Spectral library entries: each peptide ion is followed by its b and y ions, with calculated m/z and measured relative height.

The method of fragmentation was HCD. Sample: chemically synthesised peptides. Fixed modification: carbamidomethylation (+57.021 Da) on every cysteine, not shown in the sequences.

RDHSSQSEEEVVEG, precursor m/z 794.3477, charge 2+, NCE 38
(205.082,70) <y2+>
(272.135,180) <b2+>
(304.150,40) <y3+>
(399.678,190) <b7++>
(409.194,160) <b3+>
(464.199,500) <b8++>
(496.226,130) <b4+>
(528.721,1000) <b9++>
(583.258,130) <b5+>
(593.242,870) <b10++>
(642.776,60) <b11++>
(711.317,330) <b6+>
(798.349,120) <b7+>
(927.391,250) <b8+>
(1056.434,230) <b9+>
(1185.477,580) <b10+>
(1284.545,110) <b11+>
(1383.614,20) <b12+>

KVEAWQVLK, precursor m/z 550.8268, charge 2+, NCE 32
(147.113,324) <y1+>
(228.171,108) <b2+>
(260.197,243) <y2+>
(307.668,14) <b5++>
(357.213,68) <b3+>
(359.265,122) <y3+>
(371.698,108) <b6++>
(421.232,27) <b7++>
(428.250,41) <b4+>
(487.324,81) <y4+>
(673.403,162) <y5+>
(742.388,176) <b6+>
(744.440,257) <y6+>
(841.457,243) <b7+>
(873.483,1000) <y7+>
(954.541,108) <b8+>
(972.551,567) <y8+>

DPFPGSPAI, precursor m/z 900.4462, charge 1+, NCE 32
(203.139,70) <y2+>
(213.087,260) <b2+>
(300.192,950) <y3+>
(360.155,330) <b3+>
(387.224,180) <y4+>
(444.245,20) <y5+>
(457.208,60) <b4+>
(514.230,60) <b5+>
(541.298,1000) <y6+>
(601.262,140) <b6+>
(688.366,110) <y7+>
(769.352,20) <b8+>
(785.419,10) <y8+>

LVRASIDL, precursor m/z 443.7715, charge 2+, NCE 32
(132.102,550) <y1+>
(213.160,50) <b2+>
(247.129,340) <y2+>
(264.169,30) <b5++>
(369.261,110) <b3+>
(378.224,20) <b7++>
(440.298,40) <b4+>
(527.330,510) <b5+>
(640.414,340) <b6+>
(674.383,150) <y6+>
(755.441,1000) <b7+>
(773.452,70) <y7+>

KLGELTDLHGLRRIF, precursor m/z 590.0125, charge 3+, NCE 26
(166.086,34) <y1+>
(242.186,79) <b2+>
(428.250,22) <b4+>
(506.314,461) <y8++>
(541.334,79) <b5+>
(563.828,22) <y9++>
(589.332,124) <b11++>
(614.352,90) <y10++>
(670.893,135) <y11++>
(735.415,56) <y12++>
(757.409,124) <b7+>
(763.926,1000) <y13++>
(820.468,742) <y14++>

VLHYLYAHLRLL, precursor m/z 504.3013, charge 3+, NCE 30
(132.102,819) <y1+>
(213.160,136) <b2+>
(245.186,91) <y2+>
(326.219,409) <y5++>
(350.219,273) <b3+>
(361.737,91) <y6++>
(401.287,159) <y3+>
(443.269,205) <y7++>
(499.811,159) <y8++>
(514.371,454) <y4+>
(581.343,682) <y9++>
(649.872,1000) <y10++>
(651.430,364) <y5+>
(706.414,136) <y11++>
(722.467,273) <y6+>
(789.429,45) <b6+>
(860.466,45) <b7+>
(885.531,296) <y7+>
(998.615,273) <y8+>
(1161.678,159) <y9+>

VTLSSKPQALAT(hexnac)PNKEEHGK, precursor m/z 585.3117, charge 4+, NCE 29
(147.113,10) <y1+>
(201.123,430) <b2+>
(204.134,90) <y2+>
(314.207,10) <b3+>
(341.193,90) <y3+>
(401.239,20) <b4+>
(456.761,20) <b9++>
(469.738,230) <y8++>
(470.236,160) <y4+>
(488.271,10) <b5+>
(513.303,30) <b10++>
(548.822,20) <b11++>
(616.366,20) <b6+>
(646.669,130) <y16+++>
(713.374,1000) <y18+++>
(727.373,10) <y6+>
(747.057,20) <y19+++>
(841.416,20) <y7+>
(938.469,290) <y8+>
(969.500,110) <y16++>
(1025.599,20) <b10+>
(1096.636,20) <b11+>

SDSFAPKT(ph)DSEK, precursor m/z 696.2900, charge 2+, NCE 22
(147.113,100) <y1+>
(276.155,50) <y2+>
(290.098,100) <b3+>
(363.187,200) <y3+>
(437.167,110) <b4+>
(478.214,170) <y4+>
(508.204,410) <b5+>
(551.744,100) <y9++>
(595.260,820) <y10++>
(733.352,80) <b7+>
(884.376,1000) <y7+>
(955.413,260) <y8+>
(1029.392,140) <b9+>
(1245.467,70) <b11+>

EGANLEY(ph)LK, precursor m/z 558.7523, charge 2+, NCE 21
(147.113,170) <y1+>
(187.071,60) <b2+>
(258.108,60) <b3+>
(260.197,210) <y2+>
(372.151,50) <b4+>
(430.202,170) <y6++>
(465.720,120) <y7++>
(485.235,70) <b5+>
(494.231,40) <y8++>
(503.227,590) <y3+>
(632.269,1000) <y4+>
(745.353,490) <y5+>
(857.308,20) <b7+>
(859.396,200) <y6+>
(930.433,50) <y7+>
(970.392,30) <b8+>
(987.455,30) <y8+>

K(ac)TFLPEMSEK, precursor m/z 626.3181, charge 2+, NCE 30
(147.113,50) <y1+>
(272.160,320) <b2+>
(360.665,20) <y6++>
(363.187,70) <y3+>
(419.229,350) <b3+>
(494.228,100) <y4+>
(532.313,70) <b4+>
(623.271,20) <y5+>
(720.323,1000) <y6+>
(833.407,240) <y7+>
(980.476,630) <y8+>
(1081.523,250) <y9+>

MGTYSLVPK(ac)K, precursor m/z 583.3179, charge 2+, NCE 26
(147.113,50) <y1+>
(189.069,90) <b2+>
(290.117,180) <b3+>
(317.218,30) <y2+>
(414.271,1000) <y3+>
(438.763,20) <y7++>
(453.180,30) <b4+>
(489.287,20) <y8++>
(513.340,250) <y4+>
(540.212,20) <b5+>
(626.424,170) <y5+>
(653.296,30) <b6+>
(713.456,450) <y6+>
(752.365,40) <b7+>
(876.519,220) <y7+>
(977.567,60) <y8+>
(1019.523,20) <b9+>
(1034.588,170) <y9+>

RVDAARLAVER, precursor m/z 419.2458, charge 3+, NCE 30
(175.119,830) <y1+>
(237.637,20) <y4++>
(256.177,100) <b2+>
(294.179,20) <y5++>
(304.162,120) <y2+>
(335.193,410) <b6++>
(371.204,320) <b3+>
(391.735,30) <b7++>
(403.230,310) <y3+>
(407.748,70) <y7++>
(427.254,200) <b8++>
(442.241,120) <b4+>
(443.267,1000) <y8++>
(474.267,600) <y4+>
(476.788,250) <b9++>
(500.780,850) <y9++>
(513.278,190) <b5+>
(541.309,670) <b10++>
(550.315,420) <y10++>
(587.351,360) <y5+>

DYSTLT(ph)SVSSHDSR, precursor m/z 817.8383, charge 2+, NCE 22
(262.151,950) <y2+>
(279.098,130) <b2+>
(377.178,190) <y3+>
(514.237,190) <y4+>
(580.261,150) <b5+>
(601.269,240) <y5+>
(635.277,290) <y11++>
(678.793,1000) <y12++>
(688.301,820) <y6+>
(760.325,790) <y13++>
(787.369,310) <y7+>
(874.401,570) <y8+>
(1055.415,400) <y9+>
(1373.526,500) <b12+>